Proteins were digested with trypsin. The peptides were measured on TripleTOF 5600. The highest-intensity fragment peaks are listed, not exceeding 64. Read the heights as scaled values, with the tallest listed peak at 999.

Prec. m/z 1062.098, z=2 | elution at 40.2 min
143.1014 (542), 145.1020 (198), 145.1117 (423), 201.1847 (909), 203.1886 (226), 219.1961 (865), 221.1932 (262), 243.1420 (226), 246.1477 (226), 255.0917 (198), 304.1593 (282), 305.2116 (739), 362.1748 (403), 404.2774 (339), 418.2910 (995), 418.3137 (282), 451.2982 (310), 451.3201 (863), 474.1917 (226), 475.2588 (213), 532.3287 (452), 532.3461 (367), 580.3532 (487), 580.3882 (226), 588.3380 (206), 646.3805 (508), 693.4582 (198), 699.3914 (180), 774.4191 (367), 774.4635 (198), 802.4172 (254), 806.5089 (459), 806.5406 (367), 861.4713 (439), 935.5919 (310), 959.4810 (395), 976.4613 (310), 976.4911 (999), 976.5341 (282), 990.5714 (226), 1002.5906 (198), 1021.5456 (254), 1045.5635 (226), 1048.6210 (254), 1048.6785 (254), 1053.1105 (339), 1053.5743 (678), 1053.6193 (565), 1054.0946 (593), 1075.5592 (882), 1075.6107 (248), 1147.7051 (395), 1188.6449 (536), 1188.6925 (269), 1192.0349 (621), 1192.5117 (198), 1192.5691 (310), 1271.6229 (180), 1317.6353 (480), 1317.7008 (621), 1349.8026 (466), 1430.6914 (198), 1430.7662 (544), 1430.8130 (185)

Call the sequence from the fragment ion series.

The precursor's neutral mass is 2122.181 Da, given m/z 1062.098 and charge 2+.

The y series goes from the C-terminus, and its starting value is water plus a proton (19.018):
y1 451.3201: +432.3023 = K(+304.21)
y2 580.3532: +129.0331 = E
y4 806.5406: +226.1874 = perhaps L/I + L/I
y? 1349.8026: +543.2620 = an unassigned stretch
Remainder from the last y ion to MH+: 773.39 = an unassigned stretch

From the N-terminus, the b series, with one proton (1.007) as its origin:
b1 418.2910: +417.2837 = L/I with the terminal +304.21
b2 532.3461: +114.0551 = N
b3 646.3805: +114.0344 = N
b5 861.4713: +215.0908 = a gap that fits N + T, or Q + S (order open)
b6 976.4911: +115.0198 = D
b7 1075.5592: +99.0681 = V
b8 1188.6449: +113.0857 = L/I
b9 1317.7008: +129.0559 = E
b10 1430.7662: +113.0654 = L/I
Between the last b ion and the whole peptide (MH+ - H2O): 674.41 = an unassigned stretch

Joining the ladders at b 646.3805 and y 1349.8026: 128.01 = Q
Joining the ladders at b 861.4713 and y 1349.8026: 87.08 = S
Joining the ladders at b 1430.7662 and y 580.3532: 113.08 = L/I

Peptide match (+304.21)-LNNQSDVLELLEK(+304.21); calc. mass 2122.210 Da. Caveat: nothing in these steps tells L from I.

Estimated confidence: 0.99
What each peak is:
intact tag	305.21
b1	418.29
y1	451.32
b2	532.35
y2	580.35
b3	646.38
y3	693.46
y4	806.54
b5	861.47
b6-NH3	959.48
b6	976.49
precursor-H2O++	1053.11
precursor-NH3++	1053.62
b7	1075.56
y7	1147.71
b8	1188.64
b9	1317.70
y9	1349.80
b10	1430.77